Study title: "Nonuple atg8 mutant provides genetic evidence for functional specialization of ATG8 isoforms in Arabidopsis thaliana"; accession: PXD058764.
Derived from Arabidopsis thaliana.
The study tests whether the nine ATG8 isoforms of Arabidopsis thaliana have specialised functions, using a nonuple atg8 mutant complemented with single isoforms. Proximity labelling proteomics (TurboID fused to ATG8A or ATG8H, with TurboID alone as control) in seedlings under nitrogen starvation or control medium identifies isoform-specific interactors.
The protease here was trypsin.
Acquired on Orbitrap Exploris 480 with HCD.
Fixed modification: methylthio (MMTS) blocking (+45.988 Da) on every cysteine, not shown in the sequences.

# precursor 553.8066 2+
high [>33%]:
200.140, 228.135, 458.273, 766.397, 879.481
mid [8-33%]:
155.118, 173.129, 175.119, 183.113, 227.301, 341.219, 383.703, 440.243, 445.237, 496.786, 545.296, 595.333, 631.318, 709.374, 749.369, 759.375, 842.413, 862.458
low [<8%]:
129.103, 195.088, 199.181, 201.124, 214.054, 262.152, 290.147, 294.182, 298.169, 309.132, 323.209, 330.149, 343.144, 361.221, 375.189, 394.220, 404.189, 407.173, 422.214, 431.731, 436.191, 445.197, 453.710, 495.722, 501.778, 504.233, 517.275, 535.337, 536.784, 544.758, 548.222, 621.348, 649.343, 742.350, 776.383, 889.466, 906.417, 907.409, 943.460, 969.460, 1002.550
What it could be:
1) NLLGNHPVSR (secure)
PTMs: none; Chemical formula: C47H79N17O14; Theoretical neutral mass: 1105.5992 Da; Mass error: -0.5 ppm; Share of listed intensity explained: 70%; Bond coverage: 9 of 9; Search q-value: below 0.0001; Measured neutral mass: 1105.599 Da; Residues the ladder does not order: none
Fragment ions:
* 175.119 = y1
* 262.152 = y2
* 361.221 = y3
* 458.273 = y4
* 595.333 = y5
* 298.169 = y5++
* 709.374 = y6
* 766.397 = y7
* 383.703 = y7++
* 879.481 = y8
* 440.243 = y8++
* 496.786 = y9++
* 228.135 = b2
* 341.219 = b3
* 649.343 = b6
* 749.369 = y7-NH3
* 375.189 = y7-NH3++
* 862.458 = y8-NH3
* 431.731 = y8-NH3++
* 323.209 = b3-H2O
* 200.140 = a2
* 621.348 = a6
* 545.296 = precursor-NH3++
* 309.132 = internal-GNH
* 422.214 = internal-LGNH